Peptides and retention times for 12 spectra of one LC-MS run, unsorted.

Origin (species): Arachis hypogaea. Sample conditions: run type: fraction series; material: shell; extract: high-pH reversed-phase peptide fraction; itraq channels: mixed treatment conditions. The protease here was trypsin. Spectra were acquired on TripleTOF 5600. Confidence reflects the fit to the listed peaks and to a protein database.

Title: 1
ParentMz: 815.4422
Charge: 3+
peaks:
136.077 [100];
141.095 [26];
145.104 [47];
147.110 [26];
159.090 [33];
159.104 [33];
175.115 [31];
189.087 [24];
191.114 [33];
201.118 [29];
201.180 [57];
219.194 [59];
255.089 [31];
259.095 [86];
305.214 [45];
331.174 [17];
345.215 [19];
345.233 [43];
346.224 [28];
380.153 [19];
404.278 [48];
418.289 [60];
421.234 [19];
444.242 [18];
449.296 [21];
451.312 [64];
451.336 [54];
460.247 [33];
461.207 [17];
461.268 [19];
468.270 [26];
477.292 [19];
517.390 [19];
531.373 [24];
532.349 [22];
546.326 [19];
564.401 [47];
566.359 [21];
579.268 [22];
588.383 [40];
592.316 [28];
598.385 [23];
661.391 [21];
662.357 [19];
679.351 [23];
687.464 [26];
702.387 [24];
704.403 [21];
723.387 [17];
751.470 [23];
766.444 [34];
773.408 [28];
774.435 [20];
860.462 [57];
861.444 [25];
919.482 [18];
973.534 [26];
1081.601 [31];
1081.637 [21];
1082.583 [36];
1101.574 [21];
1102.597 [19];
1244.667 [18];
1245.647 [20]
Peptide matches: {"[+304.2054]-LIGYNTDYVGAISAIEDGLR": 0.99}
Peak assignments:
ion	m/z
y4	460.247
y6	702.387
y7	773.408
y8	860.462
y9	973.534
y11	1101.574
b1	418.289
b2	531.373
b4	751.470
b7	1081.601
b8	1244.667
y12-NH3++	592.316
imm(Y)	136.077
tag ion	305.214
RT: 48.4 min

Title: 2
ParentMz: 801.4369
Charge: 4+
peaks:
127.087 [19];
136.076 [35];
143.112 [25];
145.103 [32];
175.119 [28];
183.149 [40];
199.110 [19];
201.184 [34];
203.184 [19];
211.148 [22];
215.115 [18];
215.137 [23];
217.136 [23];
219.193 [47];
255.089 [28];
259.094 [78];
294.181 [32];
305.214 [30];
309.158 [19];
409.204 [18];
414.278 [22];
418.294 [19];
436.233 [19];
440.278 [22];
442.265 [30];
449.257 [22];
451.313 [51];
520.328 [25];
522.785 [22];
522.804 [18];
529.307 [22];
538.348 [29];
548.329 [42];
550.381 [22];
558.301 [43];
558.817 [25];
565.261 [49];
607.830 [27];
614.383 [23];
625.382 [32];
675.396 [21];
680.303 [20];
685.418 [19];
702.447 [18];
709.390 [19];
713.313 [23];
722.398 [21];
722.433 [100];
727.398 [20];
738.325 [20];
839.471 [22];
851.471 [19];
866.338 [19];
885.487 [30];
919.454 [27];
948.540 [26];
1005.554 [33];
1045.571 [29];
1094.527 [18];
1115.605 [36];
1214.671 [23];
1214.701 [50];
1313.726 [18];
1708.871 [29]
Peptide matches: {"[+304.2054]-HSPTLFGAVVMIDDPLTVGPEPSSK[+304.2054]": 0.99}
Peak assignments:
ion	m/z
y1	451.313
y2	538.348
y3	625.382
y4	722.433
y5	851.471
y6	948.540
y7	1005.554
b1	442.265
b2	529.307
b4	727.398
b7++	522.785
b8	1115.605
b8++	558.301
b9	1214.671
b9++	607.830
b10	1313.726
y2-H2O	520.328
b4-H2O	709.390
a1	414.278
RT: 47.0 min

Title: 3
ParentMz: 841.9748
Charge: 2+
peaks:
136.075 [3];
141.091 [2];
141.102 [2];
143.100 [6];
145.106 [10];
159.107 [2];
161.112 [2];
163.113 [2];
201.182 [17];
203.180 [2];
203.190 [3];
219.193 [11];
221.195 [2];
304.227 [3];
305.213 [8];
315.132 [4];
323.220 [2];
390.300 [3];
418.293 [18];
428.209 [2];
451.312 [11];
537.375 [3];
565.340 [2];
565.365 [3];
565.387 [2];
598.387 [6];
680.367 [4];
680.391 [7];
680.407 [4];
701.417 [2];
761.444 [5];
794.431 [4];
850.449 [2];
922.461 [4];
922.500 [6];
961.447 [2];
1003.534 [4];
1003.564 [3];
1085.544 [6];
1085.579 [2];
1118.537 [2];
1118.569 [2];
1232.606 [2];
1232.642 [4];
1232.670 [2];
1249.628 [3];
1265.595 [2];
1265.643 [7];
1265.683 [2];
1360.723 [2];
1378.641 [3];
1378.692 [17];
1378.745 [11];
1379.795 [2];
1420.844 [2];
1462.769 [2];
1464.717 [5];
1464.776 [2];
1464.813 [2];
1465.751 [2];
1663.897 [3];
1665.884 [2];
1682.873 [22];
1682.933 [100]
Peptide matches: {"[+304.2054]-LFDNQYFK[+304.2054]": 0.99}
Peak assignments:
ion	m/z
y1	451.312
y2	598.387
y3	761.444
y5	1003.564
y6	1118.569
y7	1265.643
b1	418.293
b2	565.365
b3	680.391
b4	794.431
b5	922.500
b6	1085.544
b7	1232.642
a1	390.300
a2	537.375
parent	1682.933
imm(Y)	136.075
tag ion	305.213
RT: 31.1 min

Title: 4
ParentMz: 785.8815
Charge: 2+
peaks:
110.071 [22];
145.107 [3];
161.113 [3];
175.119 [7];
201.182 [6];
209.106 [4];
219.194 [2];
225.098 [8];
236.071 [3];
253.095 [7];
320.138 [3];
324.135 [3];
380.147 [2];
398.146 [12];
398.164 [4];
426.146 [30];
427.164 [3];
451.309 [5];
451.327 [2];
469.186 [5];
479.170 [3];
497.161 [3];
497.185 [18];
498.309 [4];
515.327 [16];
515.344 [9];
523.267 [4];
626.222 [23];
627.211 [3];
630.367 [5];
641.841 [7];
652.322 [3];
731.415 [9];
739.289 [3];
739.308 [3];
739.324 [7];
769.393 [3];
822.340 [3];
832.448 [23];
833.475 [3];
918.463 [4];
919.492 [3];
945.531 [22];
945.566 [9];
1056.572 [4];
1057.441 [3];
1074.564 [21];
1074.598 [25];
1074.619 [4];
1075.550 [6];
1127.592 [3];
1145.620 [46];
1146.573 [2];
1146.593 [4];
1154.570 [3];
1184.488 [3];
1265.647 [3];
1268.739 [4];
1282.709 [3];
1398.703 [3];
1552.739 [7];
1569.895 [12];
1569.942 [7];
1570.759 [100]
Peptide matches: {"[+42.0106]-MDHAELTTDQVLR": 0.99}
Peak assignments:
ion	m/z
y1	175.119
y4	515.327
y5	630.367
y6	731.415
y7	832.448
y8	945.531
y9	1074.564
y10	1145.620
y11++	641.841
b3	426.146
b4	497.185
b5	626.222
b6	739.308
b10	1184.488
y4-NH3	498.309
y9-H2O	1056.572
y10-H2O	1127.592
y11-NH3	1265.647
b4-H2O	479.170
b7-H2O	822.340
a3	398.146
a4	469.186
parent	1570.759
int. DH-CO	225.098
int. DH	253.095
imm(H)	110.071
RT: 22.1 min

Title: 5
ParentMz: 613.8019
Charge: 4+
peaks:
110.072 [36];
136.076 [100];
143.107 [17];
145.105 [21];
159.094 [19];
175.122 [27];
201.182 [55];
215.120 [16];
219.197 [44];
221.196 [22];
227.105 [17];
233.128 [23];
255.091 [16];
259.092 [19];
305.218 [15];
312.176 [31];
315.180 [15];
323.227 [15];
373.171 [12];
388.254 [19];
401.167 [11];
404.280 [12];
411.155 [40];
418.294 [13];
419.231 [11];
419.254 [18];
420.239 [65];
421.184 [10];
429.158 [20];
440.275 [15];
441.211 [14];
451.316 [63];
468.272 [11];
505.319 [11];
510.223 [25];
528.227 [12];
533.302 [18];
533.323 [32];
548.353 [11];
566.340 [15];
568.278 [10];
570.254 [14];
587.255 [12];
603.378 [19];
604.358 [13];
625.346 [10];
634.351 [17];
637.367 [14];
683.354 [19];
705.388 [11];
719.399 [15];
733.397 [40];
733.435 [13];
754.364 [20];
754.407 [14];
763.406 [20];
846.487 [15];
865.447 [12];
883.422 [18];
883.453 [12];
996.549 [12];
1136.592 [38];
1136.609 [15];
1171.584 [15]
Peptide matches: {"[+304.2054]-DIAELYGSESSLEAIEEHR": 0.99}
Peak assignments:
ion	m/z
y1	175.122
y2	312.176
y4	570.254
y5	683.354
y7	883.422
b1	420.239
b2	533.323
b3	604.358
b4	733.397
b5	846.487
a2	505.319
imm(H)	110.072
imm(Y)	136.076
RT: 35.2 min

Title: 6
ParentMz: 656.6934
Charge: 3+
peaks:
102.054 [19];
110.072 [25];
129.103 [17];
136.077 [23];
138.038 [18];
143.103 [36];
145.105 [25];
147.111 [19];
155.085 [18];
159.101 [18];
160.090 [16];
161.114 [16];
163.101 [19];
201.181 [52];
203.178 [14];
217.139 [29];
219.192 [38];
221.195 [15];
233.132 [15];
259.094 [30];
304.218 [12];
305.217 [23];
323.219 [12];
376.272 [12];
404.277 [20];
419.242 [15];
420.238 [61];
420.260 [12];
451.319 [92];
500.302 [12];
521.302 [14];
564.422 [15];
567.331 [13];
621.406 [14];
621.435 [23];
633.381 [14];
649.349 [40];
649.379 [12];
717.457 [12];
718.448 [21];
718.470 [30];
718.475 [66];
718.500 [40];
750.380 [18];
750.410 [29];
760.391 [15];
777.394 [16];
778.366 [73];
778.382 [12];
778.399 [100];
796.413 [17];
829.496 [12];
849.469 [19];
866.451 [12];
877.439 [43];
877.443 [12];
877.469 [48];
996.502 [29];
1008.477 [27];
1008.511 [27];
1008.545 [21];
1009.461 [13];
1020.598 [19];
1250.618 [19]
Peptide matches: {"[+304.2054]-DTQEVMLEPGLK[+304.2054]": 0.99}
Peak assignments:
ion	m/z
y1	451.319
y3	621.435
y4	718.475
b1	420.238
b3	649.349
b4	778.382
b5	877.469
b6	1008.511
b8	1250.618
y5-H2O	829.496
b4-H2O	760.391
a5	849.469
imm(E)	102.054
RT: 20.5 min

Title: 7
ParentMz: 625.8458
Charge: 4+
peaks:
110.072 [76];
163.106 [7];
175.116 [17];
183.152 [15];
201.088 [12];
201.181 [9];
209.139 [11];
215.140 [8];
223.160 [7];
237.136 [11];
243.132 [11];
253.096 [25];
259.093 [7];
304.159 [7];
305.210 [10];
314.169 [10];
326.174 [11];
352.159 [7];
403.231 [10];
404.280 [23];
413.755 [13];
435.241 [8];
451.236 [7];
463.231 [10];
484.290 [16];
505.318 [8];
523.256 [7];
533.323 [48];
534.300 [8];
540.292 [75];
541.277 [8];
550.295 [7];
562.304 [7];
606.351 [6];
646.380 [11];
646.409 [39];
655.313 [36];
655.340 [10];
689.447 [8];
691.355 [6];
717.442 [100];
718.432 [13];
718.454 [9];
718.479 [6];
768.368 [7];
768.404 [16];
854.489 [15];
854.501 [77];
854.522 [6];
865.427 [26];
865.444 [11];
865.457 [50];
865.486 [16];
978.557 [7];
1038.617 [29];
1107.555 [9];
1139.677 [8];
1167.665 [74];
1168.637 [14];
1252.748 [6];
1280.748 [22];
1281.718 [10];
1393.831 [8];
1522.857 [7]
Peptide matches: {"[+304.2054]-VEIAHIAELIELPIDHVER": 0.99}
Peak assignments:
ion	m/z
y1	175.116
y2	304.159
y3	403.231
y4	540.292
y5	655.313
y6	768.404
y7	865.457
b1	404.280
b2	533.323
b3	646.409
b4	717.442
b5	854.501
b6++	484.290
b7	1038.617
b8	1167.665
b9	1280.748
b10	1393.831
b11	1522.857
y4-NH3	523.256
a4	689.447
a8	1139.677
a9	1252.748
int. AE	201.088
int. HV-CO	209.139
int. EI-CO	215.140
int. HV	237.136
int. EI	243.132
int. EIA	314.169
int. DHV	352.159
int. PIDH	463.231
imm(H)	110.072
tag ion	305.210
RT: 53.5 min

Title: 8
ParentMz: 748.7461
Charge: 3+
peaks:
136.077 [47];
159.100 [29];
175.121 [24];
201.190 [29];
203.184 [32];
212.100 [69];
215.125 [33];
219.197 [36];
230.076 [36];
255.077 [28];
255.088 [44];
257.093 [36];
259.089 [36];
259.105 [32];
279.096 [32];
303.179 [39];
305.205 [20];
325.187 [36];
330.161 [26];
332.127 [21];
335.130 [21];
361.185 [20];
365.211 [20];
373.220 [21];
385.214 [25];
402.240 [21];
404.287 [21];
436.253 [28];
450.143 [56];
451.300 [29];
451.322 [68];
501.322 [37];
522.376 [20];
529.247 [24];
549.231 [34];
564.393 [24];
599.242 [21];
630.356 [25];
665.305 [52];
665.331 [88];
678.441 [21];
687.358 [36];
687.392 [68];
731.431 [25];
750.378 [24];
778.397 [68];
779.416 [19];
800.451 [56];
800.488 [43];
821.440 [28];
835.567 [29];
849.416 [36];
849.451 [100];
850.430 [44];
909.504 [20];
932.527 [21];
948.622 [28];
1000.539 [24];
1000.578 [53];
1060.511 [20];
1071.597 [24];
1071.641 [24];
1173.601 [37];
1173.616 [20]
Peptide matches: {"[+304.2054]-MNDIAPNLASLIGEVVGAR": 0.99}
Peak assignments:
ion	m/z
y1	175.121
y3	303.179
y4	402.240
y5	501.322
y6	630.356
y7	687.392
y8	800.451
y10	1000.578
y11	1071.597
b1	436.253
b3	665.331
b4	778.397
b5	849.451
b8	1173.616
y4-NH3	385.214
int. PNL	325.187
RT: 61.2 min

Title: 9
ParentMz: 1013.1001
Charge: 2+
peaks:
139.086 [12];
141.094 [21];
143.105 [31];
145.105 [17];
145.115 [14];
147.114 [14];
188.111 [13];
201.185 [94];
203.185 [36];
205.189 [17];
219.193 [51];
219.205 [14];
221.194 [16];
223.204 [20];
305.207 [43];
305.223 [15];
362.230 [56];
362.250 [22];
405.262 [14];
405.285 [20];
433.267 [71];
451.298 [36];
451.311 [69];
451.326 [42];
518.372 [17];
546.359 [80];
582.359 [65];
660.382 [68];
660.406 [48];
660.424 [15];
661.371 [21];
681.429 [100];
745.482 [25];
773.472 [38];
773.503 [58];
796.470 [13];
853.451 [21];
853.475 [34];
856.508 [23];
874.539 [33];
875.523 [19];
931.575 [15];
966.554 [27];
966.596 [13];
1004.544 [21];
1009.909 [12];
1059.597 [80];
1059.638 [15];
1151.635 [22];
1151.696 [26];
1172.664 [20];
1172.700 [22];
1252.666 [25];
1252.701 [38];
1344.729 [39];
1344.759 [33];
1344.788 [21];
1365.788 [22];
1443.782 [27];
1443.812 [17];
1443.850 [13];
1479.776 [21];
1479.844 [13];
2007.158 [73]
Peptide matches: {"[+304.2054]-GALNLTGQLGDVMK[+304.2054]": 0.99}
Peak assignments:
ion	m/z
y1	451.311
y2	582.359
y3	681.429
y5	853.475
y6	966.554
y8	1151.635
y9	1252.701
y10	1365.788
y11	1479.844
b1	362.230
b2	433.267
b3	546.359
b4	660.406
b5	773.472
b6	874.539
b8	1059.597
b9	1172.700
b11	1344.729
b12	1443.812
b6-H2O	856.508
RT: 32.7 min

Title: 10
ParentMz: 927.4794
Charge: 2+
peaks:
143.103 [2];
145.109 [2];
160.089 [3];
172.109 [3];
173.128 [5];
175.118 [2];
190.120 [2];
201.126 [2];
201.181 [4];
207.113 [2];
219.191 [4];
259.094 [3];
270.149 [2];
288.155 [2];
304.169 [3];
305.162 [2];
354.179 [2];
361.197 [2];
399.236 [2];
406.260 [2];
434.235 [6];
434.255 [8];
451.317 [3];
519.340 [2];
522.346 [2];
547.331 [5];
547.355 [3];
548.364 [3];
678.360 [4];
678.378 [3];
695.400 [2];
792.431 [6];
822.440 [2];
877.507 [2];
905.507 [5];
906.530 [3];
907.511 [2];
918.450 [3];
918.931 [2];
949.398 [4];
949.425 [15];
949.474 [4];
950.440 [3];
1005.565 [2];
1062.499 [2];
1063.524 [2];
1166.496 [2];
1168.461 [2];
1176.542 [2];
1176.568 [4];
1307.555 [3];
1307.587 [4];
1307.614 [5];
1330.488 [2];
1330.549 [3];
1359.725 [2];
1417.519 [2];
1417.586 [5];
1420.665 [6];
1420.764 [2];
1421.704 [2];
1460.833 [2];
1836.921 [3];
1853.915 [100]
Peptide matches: {"[+304.2054]-ELMNLPQQC[+57.0215]NFR": 0.99}
Peak assignments:
ion	m/z
y1	175.118
y7	949.425
y8	1062.499
y9	1176.568
y10	1307.587
y11	1420.665
b1	434.255
b2	547.331
b3	678.378
b4	792.431
b5	905.507
y2-NH3	305.162
a1	406.260
a2	519.340
a5	877.507
parent-H2O++	918.450
parent	1853.915
RT: 25.1 min

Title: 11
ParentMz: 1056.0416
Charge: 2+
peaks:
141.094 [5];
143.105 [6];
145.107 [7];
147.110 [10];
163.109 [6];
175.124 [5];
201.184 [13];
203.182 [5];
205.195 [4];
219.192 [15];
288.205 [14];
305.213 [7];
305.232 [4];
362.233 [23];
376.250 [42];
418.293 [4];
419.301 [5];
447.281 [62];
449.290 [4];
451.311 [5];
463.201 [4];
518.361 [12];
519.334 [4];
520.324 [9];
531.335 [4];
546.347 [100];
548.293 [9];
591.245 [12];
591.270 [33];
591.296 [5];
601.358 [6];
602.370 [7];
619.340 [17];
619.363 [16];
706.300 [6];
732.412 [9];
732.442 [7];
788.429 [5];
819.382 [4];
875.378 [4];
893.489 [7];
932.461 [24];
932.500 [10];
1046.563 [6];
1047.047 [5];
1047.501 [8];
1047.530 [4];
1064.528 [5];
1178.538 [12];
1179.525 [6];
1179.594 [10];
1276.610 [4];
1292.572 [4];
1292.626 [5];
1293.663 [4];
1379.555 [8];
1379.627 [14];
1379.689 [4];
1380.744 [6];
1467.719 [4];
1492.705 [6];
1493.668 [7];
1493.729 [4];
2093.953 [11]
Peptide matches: {"[+304.2054]-GWALSNMDLIDQC[+57.0215]QR": 0.99}
Peak assignments:
ion	m/z
y1	175.124
y3	463.201
y4	591.270
y5	706.300
y6	819.382
y7	932.461
y8	1047.501
y9	1178.538
y10	1292.572
y11	1379.627
y12	1492.705
b1	362.233
b3	619.340
b4	732.442
b8	1179.594
b7-H2O	1046.563
b7-NH3	1047.530
a2	520.324
tag ion	305.213
RT: 37.3 min

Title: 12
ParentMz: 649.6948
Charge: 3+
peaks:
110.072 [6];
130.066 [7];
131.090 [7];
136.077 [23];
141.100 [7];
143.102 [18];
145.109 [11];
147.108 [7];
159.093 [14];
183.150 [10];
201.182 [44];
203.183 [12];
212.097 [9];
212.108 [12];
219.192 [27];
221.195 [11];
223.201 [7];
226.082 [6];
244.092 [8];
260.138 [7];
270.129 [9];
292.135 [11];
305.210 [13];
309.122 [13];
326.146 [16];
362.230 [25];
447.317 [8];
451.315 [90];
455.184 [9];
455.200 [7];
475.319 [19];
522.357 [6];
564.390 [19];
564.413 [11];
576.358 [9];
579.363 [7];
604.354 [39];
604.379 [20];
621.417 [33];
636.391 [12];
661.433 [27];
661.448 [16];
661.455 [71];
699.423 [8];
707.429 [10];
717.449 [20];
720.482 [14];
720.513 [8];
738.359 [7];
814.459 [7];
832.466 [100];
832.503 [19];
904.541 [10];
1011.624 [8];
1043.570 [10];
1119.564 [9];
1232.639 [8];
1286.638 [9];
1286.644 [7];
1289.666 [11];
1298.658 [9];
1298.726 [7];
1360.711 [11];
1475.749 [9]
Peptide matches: {"[+304.2054]-GLEIDPNNEPLK[+304.2054]": 0.99}
Peak assignments:
ion	m/z
y1	451.315
y2	564.413
y3	661.455
y5	904.541
b1	362.230
b2	475.319
b3	604.354
b4	717.449
b5	832.466
b7	1043.570
b9	1286.644
b4-H2O	699.423
b5-H2O	814.459
a2	447.317
a3	576.358
int. NE-H2O	226.082
int. NE	244.092
int. PNN	326.146
tag ion	305.210
RT: 20.2 min